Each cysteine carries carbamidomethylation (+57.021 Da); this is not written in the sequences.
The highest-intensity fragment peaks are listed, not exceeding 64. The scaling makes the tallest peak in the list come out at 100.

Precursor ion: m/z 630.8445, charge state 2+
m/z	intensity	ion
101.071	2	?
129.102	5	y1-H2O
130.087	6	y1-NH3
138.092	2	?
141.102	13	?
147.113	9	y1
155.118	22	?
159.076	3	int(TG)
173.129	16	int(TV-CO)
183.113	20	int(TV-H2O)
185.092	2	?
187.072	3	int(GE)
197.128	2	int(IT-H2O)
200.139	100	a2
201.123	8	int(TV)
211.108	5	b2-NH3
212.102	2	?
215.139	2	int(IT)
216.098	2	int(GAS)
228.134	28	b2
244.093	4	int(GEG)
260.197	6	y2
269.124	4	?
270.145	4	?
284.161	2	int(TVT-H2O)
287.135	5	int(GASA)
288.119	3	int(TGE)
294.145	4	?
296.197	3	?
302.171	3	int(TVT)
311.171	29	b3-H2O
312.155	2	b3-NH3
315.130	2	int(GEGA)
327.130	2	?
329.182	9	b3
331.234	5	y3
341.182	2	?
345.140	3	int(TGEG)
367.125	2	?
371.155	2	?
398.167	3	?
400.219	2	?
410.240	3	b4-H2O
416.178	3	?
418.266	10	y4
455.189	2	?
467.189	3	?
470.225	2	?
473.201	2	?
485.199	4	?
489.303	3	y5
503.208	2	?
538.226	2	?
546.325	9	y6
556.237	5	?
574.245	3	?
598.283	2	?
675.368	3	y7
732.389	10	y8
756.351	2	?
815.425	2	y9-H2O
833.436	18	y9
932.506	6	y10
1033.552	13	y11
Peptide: NITVTGEGASAIK
Posterior probability: 99%
PTMs: none; Formula: C53H93N15O20; Calculated mass: 1259.6721 Da; Precursor error: +1.8 ppm; Intensity explained: 78%; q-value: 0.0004; Precursor neutral mass: 1259.674 Da; Stretches of unproven order: N1-I2

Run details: Proteins were digested with trypsin. Acquired on Q Exactive.